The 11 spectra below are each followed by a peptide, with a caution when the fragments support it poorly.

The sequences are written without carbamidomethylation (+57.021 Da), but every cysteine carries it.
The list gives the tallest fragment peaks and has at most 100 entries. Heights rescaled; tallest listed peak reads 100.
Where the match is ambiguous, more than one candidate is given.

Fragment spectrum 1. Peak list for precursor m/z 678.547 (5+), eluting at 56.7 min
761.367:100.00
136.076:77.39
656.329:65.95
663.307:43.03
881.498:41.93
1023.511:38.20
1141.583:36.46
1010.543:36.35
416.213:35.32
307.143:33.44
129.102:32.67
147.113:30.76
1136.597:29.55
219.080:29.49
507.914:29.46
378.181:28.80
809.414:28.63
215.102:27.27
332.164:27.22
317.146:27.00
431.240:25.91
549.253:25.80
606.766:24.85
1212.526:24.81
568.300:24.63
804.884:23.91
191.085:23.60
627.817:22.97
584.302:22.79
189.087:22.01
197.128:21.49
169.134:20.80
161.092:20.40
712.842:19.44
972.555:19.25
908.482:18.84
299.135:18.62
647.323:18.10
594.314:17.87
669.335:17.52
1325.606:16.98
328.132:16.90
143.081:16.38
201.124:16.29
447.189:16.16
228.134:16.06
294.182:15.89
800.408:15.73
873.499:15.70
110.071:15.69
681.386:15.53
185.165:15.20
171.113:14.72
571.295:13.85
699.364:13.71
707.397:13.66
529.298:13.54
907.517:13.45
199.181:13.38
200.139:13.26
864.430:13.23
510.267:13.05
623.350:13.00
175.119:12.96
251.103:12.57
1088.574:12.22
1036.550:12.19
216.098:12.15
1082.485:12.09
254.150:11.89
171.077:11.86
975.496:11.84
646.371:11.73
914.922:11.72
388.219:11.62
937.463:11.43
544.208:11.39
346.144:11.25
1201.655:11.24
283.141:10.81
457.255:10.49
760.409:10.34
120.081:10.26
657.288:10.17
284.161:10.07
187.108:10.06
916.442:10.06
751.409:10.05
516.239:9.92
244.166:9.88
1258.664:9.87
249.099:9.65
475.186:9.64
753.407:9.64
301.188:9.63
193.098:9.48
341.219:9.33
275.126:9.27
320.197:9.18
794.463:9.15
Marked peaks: 147.11 [y_1 +K]; 307.14 [y_2 +C]; 378.18 [y_3 +A]; 699.36 [y_6 +AHI]; 800.41 [y_7 +T]; 937.46 [y_8 +H]; 549.25 [y_9++ +C]; 1212.53 [y_10 +D]; 606.77 [y_10++]; 1325.61 [y_11 +I]; 663.31 [y_11++]; 712.84 [y_12++ +V]; 761.37 [y_13++ +P]; 507.91 [y_13+++]; 804.88 [y_14++ +S]; 914.92 [y_16++ +GY]; 189.09 [b_2 +TS]; 317.15 [b_3 +Q]; 416.21 [b_4 +V]; 529.30 [b_5 +I]; 129.10 [y_1-H2O]; 171.08 [b_2-H2O]; 299.14 [b_3-H2O]; 161.09 [a_2]; 388.22 [a_4]; 216.10 [internal SAG]; 283.14 [internal PGQ]; 284.16 [internal SPV]; 341.22 [internal QVI]; 110.07 [immonium H]; 136.08 [immonium Y]
ID: TSQVIILNHPGQISAGYSPVIDCHTAHIACK with an M+1 precursor (probable, 90%)
Modified residues: only the fixed ones
Bond coverage: 17 of 30
Protein: Elongation factor 1-alpha 2 (EEF1A2, Q05639)
Organism: Homo sapiens
Measured neutral mass: 3387.699 Da (M+1 peak)

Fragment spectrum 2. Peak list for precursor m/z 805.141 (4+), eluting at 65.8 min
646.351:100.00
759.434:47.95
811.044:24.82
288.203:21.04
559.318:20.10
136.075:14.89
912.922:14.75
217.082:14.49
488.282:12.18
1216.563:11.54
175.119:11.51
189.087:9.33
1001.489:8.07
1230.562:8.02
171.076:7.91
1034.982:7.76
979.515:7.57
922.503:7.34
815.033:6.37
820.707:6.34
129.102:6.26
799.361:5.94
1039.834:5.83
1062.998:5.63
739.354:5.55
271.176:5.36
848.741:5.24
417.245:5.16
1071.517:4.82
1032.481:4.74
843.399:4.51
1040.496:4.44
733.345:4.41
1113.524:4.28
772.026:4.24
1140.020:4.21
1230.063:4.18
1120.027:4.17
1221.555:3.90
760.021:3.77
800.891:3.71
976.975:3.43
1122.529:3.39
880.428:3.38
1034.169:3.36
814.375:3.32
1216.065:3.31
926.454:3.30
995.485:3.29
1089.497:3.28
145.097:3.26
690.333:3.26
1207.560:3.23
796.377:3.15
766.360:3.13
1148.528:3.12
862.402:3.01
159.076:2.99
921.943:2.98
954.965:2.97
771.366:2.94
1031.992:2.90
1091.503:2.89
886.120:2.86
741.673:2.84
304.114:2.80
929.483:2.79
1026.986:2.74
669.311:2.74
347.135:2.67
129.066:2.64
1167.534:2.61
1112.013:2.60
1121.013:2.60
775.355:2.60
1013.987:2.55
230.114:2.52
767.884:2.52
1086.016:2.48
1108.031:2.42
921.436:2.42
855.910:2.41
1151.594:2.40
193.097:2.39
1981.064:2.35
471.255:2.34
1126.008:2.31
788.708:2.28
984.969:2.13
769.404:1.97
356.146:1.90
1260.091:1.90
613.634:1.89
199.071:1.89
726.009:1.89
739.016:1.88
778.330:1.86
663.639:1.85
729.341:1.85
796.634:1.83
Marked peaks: 175.12 [y_1 +R]; 288.20 [y_2 +L]; 417.25 [y_3 +E]; 488.28 [y_4 +A]; 559.32 [y_5 +A]; 646.35 [y_6 +S]; 759.43 [y_7 +I]; 922.50 [y_8 +Y]; 979.52 [y_9 +G]; 886.12 [y_23+++]; 217.08 [b_2 +TD]; 304.11 [b_3 +S]; 912.92 [b_15++]; 976.98 [b_16++ +K]; 1063.00 [b_18++ +DG]; 1148.53 [b_20++ +NG]; 1230.06 [b_21++ +Y]; 271.18 [y_2-NH3]; 471.26 [y_4-NH3]; 199.07 [b_2-H2O]; 1140.02 [b_20-NH3++]; 1221.56 [b_21-NH3++]; 189.09 [a_2]; 159.08 [internal SA]; 230.11 [internal SAA]; 136.08 [immonium Y]; 1230.56 [b_21++ iso1]
ID: TDSEEEIREAFRVFDKDGNGYISAAELR (confident, 99%)
Modified residues: none
Bond coverage: 15 of 27
Measured neutral mass: 3216.535 Da

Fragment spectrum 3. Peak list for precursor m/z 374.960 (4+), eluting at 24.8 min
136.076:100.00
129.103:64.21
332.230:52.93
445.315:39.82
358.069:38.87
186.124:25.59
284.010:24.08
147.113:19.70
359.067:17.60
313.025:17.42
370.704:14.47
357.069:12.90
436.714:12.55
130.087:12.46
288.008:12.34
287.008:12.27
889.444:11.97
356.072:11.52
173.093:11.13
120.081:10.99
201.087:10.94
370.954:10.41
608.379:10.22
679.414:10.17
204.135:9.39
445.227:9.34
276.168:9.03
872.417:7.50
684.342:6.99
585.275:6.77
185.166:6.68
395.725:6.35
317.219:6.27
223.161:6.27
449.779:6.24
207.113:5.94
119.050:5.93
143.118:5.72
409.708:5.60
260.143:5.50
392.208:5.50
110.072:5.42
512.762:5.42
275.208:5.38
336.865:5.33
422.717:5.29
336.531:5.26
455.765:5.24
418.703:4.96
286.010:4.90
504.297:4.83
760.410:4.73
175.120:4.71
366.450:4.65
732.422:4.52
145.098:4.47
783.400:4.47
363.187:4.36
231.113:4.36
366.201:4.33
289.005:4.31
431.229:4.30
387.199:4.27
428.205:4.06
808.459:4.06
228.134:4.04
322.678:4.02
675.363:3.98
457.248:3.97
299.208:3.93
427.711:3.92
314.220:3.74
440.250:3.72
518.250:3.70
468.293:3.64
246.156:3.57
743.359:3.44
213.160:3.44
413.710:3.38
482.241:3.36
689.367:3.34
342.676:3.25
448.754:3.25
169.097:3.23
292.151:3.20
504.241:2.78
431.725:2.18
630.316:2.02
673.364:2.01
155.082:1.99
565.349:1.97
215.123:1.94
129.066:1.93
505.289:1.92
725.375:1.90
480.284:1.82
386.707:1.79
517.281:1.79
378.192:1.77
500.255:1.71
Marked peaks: 147.11 [y_1 +K]; 275.21 [y_2 +K]; 332.23 [y_3 +G]; 445.32 [y_4 +L]; 223.16 [y_4++]; 608.38 [y_5 +Y]; 679.41 [y_6 +A]; 808.46 [y_7 +E]; 440.25 [y_8++ +A]; 260.14 [b_2 +KM]; 130.09 [b_3+++ +K]; 517.28 [b_4 +E]; 689.37 [b_6 +TA]; 409.71 [b_7++ +E]; 889.44 [b_8 +A]; 445.23 [b_8++]; 129.10 [y_1-H2O]; 314.22 [y_3-H2O]; 395.73 [y_7-H2O++]; 500.26 [b_4-NH3]; 872.42 [b_8-NH3]; 436.71 [b_8-NH3++]; 518.25 [b_9-NH3++]; 370.70 [precursor-NH3++++]; 299.21 [internal LGK]; 136.08 [immonium Y]; 370.95 [precursor-NH3++++ iso1]
ID: KMKETAEAYLGKK (confident, 99%)
Modified residues: none
Bond coverage: 11 of 12
Protein: Endoplasmic reticulum chaperone BiP (HSPA5, P11021)
Organism: Homo sapiens
Measured neutral mass: 1495.811 Da

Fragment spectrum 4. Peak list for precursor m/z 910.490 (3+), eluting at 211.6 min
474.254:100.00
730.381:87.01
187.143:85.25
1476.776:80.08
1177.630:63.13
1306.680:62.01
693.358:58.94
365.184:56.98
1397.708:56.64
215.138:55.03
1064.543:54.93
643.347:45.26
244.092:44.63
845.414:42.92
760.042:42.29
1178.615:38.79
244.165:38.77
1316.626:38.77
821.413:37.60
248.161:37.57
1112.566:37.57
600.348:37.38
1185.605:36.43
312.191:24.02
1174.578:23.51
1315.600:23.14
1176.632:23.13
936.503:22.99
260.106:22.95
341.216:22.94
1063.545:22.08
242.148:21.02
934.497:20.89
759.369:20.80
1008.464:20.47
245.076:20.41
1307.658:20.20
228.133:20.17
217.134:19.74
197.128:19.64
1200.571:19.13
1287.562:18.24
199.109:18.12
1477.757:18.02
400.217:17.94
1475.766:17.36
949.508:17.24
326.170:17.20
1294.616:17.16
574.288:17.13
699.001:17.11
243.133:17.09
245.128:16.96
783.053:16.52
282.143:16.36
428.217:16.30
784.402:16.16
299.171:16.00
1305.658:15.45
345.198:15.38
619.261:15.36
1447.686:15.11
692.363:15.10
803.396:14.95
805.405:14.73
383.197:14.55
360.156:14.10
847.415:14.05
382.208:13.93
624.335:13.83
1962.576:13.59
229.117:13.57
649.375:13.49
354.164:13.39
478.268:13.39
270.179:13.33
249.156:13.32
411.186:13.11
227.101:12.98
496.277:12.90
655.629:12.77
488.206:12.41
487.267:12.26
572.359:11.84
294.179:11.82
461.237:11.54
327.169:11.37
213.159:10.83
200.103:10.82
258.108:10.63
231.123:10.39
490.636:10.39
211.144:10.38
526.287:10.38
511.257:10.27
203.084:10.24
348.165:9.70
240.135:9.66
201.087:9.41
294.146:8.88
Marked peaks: 365.18 [y_3 +SMK]; 478.27 [y_4 +L]; 693.36 [y_6 +SQ]; 821.41 [y_7 +Q]; 934.50 [y_8 +L]; 1063.55 [y_9 +E]; 1176.63 [y_10 +I]; 1305.66 [y_11 +E]; 1475.77 [y_13 +GL]; 348.17 [y_3-NH3]; 461.24 [y_4-NH3]; 231.12 [y_4-NH3++]; 803.40 [y_7-H2O]; 354.16 [b_3-H2O]; 243.13 [a_2]
ID: [Acetyl]-EVTDLRRTLQGLEIELQSQLSMK (probable, 90%)
Modified residues: acetylation on the N-terminus
Bond coverage: 9 of 22
Protein: Keratin, type I cytoskeletal 19 (KRT19, P08727)
Organism: Homo sapiens
Measured neutral mass: 2728.448 Da

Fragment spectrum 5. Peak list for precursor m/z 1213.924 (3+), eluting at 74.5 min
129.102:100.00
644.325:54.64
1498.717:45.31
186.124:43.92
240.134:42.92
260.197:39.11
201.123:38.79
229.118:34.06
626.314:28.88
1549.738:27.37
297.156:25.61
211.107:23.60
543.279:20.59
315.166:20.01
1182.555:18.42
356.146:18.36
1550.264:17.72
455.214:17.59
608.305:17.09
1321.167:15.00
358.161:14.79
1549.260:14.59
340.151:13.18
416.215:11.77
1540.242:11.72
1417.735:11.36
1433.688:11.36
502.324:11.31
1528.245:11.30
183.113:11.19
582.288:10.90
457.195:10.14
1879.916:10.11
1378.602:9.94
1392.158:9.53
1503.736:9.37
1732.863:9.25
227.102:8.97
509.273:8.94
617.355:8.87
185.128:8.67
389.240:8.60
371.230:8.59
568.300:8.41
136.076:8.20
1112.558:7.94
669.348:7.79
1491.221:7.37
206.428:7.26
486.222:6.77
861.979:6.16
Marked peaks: 260.20 [y_2 +KI]; 389.24 [y_3 +E]; 502.32 [y_4 +I]; 617.36 [y_5 +D]; 1417.74 [y_11]; 1732.86 [y_13 +WE]; 1879.92 [y_14 +F]; 1321.17 [y_21++]; 1498.72 [y_24++ +PEE]; 1549.26 [y_25++ +T]; 229.12 [b_2 +EV]; 358.16 [b_3 +E]; 543.28 [b_5 +GK]; 644.33 [b_6 +T]; 1503.74 [b_13]; 371.23 [y_3-H2O]; 1540.24 [y_25-H2O++]; 211.11 [b_2-H2O]; 340.15 [b_3-H2O]; 626.31 [b_6-H2O]; 201.12 [a_2]; 186.12 [internal GK]; 227.10 [internal PE]; 297.16 [internal EGK-H2O]; 315.17 [internal EGK]; 356.15 [internal PEE]; 416.22 [internal EGKT]; 455.21 [internal PEEV]; 457.20 [internal TPEE]; 486.22 [internal ELQD]; 568.30 [internal PEEVI]; 136.08 [immonium Y]
ID: EVEGKTPEEVIEYSAVFWERCNELQDIEKI (probable, 90%)
Modified residues: only the fixed ones
Bond coverage: 13 of 29
Protein: SWI/SNF-related matrix-associated actin-dependent regulator of chromatin subfamily A member 5 (SMARCA5, O60264)
Organism: Homo sapiens
Measured neutral mass: 3638.750 Da

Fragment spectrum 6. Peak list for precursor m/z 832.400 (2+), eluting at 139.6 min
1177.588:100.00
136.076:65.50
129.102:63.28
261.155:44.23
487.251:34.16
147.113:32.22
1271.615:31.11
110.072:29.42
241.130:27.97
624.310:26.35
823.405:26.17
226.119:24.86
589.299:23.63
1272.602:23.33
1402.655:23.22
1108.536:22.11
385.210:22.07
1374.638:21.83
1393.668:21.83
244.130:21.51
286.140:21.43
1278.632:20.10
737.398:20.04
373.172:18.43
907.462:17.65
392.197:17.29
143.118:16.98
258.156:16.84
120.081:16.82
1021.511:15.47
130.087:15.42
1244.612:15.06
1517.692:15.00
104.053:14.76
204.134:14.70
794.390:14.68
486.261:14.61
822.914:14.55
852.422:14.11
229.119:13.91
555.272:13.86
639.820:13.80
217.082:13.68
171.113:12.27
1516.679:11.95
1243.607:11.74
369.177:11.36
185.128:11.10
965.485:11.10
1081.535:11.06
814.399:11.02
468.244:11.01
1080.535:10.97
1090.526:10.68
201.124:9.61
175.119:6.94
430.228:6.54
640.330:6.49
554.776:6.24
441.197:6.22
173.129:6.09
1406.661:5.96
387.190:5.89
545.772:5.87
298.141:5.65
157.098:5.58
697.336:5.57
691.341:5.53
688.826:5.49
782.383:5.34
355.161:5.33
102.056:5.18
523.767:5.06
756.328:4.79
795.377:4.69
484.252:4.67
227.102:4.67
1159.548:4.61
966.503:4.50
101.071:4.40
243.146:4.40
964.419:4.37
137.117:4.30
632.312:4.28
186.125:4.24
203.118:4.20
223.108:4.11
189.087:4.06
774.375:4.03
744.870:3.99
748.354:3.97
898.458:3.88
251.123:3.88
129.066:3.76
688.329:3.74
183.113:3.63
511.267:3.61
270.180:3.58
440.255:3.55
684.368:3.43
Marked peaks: 147.11 [y_1 +K]; 204.13 [y_2 +G]; 430.23 [y_4 +PE]; 487.25 [y_5 +G]; 624.31 [y_6 +H]; 737.40 [y_7 +I]; 852.42 [y_8 +D]; 1080.54 [y_10 +DI]; 1177.59 [y_11 +P]; 589.30 [y_11++]; 1278.63 [y_12 +T]; 639.82 [y_12++]; 1393.67 [y_13 +D]; 697.34 [y_13++]; 1517.69 [b_14]; 129.10 [y_1-H2O]; 130.09 [y_1-NH3]; 186.13 [y_2-H2O]; 688.33 [y_13-H2O++]; 688.83 [y_13-NH3++]; 744.87 [y_14-H2O++]; 441.20 [internal PDID]; 691.34 [internal PDIDIH]; 102.06 [immonium E]; 110.07 [immonium H]; 1081.54 [y_10 iso1]
ID: [Acetyl]-DIDTPDIDIHGPEGK (confident, 99%)
Modified residues: acetylation on the N-terminus
Bond coverage: 11 of 14
Protein: Neuroblast differentiation-associated protein AHNAK (AHNAK, Q09666)
Organism: Homo sapiens
Measured neutral mass: 1662.785 Da

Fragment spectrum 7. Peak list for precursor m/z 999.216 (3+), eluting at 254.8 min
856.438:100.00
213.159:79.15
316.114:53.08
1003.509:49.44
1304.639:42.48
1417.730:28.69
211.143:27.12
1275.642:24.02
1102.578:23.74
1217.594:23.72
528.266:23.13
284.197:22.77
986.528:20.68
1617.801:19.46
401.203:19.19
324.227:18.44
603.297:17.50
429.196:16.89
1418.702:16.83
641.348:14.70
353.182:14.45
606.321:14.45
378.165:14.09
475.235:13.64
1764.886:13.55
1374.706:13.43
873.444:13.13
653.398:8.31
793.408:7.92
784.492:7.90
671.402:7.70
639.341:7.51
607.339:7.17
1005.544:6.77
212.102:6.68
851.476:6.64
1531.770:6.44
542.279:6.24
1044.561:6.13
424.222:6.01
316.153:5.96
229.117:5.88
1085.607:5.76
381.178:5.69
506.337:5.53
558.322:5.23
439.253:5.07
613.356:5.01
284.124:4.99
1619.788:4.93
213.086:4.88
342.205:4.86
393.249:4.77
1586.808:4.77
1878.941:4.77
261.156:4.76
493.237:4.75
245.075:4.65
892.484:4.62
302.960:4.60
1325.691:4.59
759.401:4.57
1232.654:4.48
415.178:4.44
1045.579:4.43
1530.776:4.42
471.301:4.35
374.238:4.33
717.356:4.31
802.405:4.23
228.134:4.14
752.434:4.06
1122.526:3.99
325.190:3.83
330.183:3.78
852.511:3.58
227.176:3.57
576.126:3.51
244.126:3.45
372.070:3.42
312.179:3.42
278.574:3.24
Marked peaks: 312.18 [y_2 +HR]; 475.24 [y_3 +Y]; 603.30 [y_4 +Q]; 759.40 [y_6 +GV]; 856.44 [y_7 +P]; 1003.51 [y_8 +F]; 1102.58 [y_9 +V]; 1217.59 [y_10 +D]; 1304.64 [y_11 +S]; 1417.73 [y_12 +L]; 1530.78 [y_13 +L]; 1764.89 [y_15 +FS]; 1044.56 [y_18++ +PLL]; 1005.54 [b_9]; 284.20 [internal LVA]; 316.11 [internal AED]; 324.23 [internal IPL]; 415.18 [internal VAED]; 429.20 [internal AEDI]; 439.25 [internal DIPL]; 1531.77 [y_13 iso1]
ID: [Acetyl]-PKLVAEDIPLLFSLLSDVFPGVQYHR (confident, 99%)
Modified residues: acetylation on the N-terminus
Bond coverage: 14 of 25
Protein: Cytoplasmic dynein 1 heavy chain 1 (DYNC1H1, Q14204)
Organism: Homo sapiens
Measured neutral mass: 2994.626 Da

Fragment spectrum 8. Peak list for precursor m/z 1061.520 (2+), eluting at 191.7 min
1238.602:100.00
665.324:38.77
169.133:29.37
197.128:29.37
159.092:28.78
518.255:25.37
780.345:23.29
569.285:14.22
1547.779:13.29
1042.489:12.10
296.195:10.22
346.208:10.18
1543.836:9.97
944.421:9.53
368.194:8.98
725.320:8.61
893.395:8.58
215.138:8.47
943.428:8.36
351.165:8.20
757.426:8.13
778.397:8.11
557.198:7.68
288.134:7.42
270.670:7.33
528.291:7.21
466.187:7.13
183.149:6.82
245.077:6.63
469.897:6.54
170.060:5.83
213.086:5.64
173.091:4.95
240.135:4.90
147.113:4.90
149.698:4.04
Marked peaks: 147.11 [y_1 +K]; 346.21 [y_3 +AQ]; 518.26 [y_5 +GD]; 665.32 [y_6 +F]; 780.35 [y_7 +D]; 1042.49 [y_9 +VY]; 1238.60 [y_11 +PV]; 288.13 [b_2 +WT]; 557.20 [b_5-NH3]; 169.13 [internal PV-CO]; 197.13 [internal PV]; 296.20 [internal PVV]; 368.19 [internal NGPV]; 159.09 [immonium W]
ID: WTDNGPVIPVVYDFGDAQK with an M+1 precursor (probable, 90%)
Modified residues: none
Bond coverage: 8 of 18
Protein: Intelectin-1 (ITLN1, Q8WWA0)
Organism: Homo sapiens
Measured neutral mass: 2121.025 Da (M+1 peak)

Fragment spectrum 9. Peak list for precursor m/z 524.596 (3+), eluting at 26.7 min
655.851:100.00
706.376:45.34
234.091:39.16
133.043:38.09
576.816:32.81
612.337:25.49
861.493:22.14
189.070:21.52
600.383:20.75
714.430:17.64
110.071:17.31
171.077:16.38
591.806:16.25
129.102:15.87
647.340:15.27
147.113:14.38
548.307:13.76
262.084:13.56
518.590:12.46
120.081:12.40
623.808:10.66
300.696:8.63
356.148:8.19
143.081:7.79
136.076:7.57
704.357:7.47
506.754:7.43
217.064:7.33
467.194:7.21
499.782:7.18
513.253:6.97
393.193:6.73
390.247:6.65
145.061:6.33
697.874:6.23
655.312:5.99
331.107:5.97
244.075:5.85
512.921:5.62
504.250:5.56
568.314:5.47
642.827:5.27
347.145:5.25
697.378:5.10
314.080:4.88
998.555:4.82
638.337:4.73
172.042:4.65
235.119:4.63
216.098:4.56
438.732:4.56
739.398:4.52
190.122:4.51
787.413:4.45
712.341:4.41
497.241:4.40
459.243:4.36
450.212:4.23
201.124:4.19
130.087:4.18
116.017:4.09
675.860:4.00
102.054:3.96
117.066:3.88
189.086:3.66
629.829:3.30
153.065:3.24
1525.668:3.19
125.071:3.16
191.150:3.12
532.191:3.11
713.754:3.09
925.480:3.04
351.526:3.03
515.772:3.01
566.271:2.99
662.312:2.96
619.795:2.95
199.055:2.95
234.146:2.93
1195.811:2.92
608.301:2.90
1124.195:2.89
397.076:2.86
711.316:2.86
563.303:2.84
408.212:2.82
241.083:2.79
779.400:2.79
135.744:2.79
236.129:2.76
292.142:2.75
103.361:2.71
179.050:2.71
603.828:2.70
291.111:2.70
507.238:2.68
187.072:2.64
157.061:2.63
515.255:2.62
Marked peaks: 147.11 [y_1 +K]; 390.25 [y_3 +SR]; 600.38 [y_5 +PL]; 300.70 [y_5++]; 714.43 [y_6 +N]; 861.49 [y_7 +F]; 998.56 [y_8 +H]; 499.78 [y_8++]; 548.31 [y_9++ +P]; 576.82 [y_10++ +G]; 612.34 [y_11++ +A]; 655.85 [y_12++ +S]; 706.38 [y_13++ +T]; 262.08 [b_2 +CT]; 356.15 [b_7++]; 129.10 [y_1-H2O]; 130.09 [y_1-NH3]; 603.83 [y_11-NH3++]; 647.34 [y_12-NH3++]; 697.38 [y_13-H2O++]; 244.08 [b_2-H2O]; 331.11 [b_3-H2O]; 347.15 [b_7-H2O++]; 133.04 [a_1]; 234.09 [a_2]; 518.59 [precursor-H2O+++]; 171.08 [internal TS-H2O]; 189.09 [internal TS]; 201.12 [internal LS]; 216.10 [internal SAG]; 235.12 [internal PH]; 292.14 [internal GPH]; 110.07 [immonium H]; 120.08 [immonium F]; 697.87 [y_13-H2O++ iso1]
ID: CTSAGPHFNPLSRK (confident, 99%)
Modified residues: only the fixed ones
Bond coverage: 11 of 13
Protein: Superoxide dismutase [Cu-Zn] (SOD1, P00441)
Organism: Homo sapiens
Measured neutral mass: 1570.766 Da

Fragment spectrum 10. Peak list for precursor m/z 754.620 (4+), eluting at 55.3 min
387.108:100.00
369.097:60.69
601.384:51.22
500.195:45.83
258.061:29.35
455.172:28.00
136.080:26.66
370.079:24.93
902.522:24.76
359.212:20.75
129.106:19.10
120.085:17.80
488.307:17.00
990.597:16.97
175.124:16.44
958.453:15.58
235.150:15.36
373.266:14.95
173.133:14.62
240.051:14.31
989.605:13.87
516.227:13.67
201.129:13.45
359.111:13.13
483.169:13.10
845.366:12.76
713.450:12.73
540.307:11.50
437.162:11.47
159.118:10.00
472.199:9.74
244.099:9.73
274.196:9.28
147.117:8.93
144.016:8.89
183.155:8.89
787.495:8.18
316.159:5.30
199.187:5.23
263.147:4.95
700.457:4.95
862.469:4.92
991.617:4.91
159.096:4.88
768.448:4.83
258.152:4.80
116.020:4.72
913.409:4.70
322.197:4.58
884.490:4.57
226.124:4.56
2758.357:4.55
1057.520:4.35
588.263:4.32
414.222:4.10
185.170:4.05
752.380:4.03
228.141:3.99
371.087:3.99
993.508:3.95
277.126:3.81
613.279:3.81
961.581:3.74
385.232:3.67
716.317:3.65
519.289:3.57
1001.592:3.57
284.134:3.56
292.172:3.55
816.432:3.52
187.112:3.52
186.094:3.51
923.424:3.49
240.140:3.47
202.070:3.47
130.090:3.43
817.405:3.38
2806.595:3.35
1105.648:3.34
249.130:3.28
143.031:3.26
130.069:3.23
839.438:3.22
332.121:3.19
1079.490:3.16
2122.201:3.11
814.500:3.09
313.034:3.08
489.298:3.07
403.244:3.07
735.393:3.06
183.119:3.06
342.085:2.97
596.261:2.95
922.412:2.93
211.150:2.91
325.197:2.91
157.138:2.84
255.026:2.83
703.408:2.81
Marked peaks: 385.23 [y_7-H2O++]; 884.49 [y_8-H2O]
ID: [Carbamyl]-QSGAGNNWAKGHYTEGAELVDSVLDVVR (possible, 60%)
Measured neutral mass: 3014.451 Da

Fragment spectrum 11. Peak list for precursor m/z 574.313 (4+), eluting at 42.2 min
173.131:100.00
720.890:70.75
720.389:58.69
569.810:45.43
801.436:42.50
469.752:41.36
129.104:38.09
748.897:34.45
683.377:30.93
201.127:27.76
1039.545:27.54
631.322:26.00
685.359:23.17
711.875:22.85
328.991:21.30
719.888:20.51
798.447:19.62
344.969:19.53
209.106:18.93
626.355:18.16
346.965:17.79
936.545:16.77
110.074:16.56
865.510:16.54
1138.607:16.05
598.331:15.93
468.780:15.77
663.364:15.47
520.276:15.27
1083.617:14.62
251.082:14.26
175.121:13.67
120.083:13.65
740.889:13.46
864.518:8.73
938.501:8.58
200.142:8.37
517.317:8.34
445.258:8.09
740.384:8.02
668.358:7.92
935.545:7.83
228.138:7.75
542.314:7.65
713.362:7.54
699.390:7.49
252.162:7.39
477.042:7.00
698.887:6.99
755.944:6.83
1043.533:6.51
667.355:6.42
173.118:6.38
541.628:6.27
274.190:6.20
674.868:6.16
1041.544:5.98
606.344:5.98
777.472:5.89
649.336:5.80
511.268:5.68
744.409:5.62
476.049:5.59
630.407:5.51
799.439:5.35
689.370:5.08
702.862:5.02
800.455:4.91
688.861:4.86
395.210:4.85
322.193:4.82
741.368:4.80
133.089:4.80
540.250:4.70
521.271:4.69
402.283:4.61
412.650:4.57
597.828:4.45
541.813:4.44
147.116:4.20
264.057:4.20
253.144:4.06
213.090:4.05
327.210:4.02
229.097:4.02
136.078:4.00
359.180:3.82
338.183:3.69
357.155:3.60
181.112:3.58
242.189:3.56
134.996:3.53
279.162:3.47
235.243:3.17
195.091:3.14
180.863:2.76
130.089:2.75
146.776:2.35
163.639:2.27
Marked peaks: 175.12 [y_1 +R]; 274.19 [y_2 +V]; 402.28 [y_3 +K]; 517.32 [y_4 +D]; 630.41 [y_5 +I]; 777.47 [y_6 +F]; 864.52 [y_7 +S]; 935.55 [y_8 +A]; 541.81 [y_9++ +F]; 719.89 [y_12++ +NNQ]; 1083.62 [b_9]; 542.31 [b_9++]; 606.34 [b_10++ +Q]; 597.83 [b_10-NH3++]; 569.81 [precursor-NH3++++]; 120.08 [immonium F]; 598.33 [b_10-NH3++ iso1]; 720.39 [y_12++ iso1]; 720.89 [y_12++ iso2]; 936.55 [y_8 iso1]
ID: REQIKSLNNQFASFIDKVR with an M+1 precursor (likely, 65%) / REQIKSLNNQ[Deamidated]FASFIDKVR (unlikely, 20%)
A deamidated peptide is hard to tell from a heavier isotope of the unmodified one.
Protein: Keratin, type II cytoskeletal 1 (KRT1, P04264)
Organism: Homo sapiens
Measured neutral mass: 2293.223 Da (M+1 peak)

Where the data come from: The sample under study is from Homo sapiens. Ions fragmented via HCD.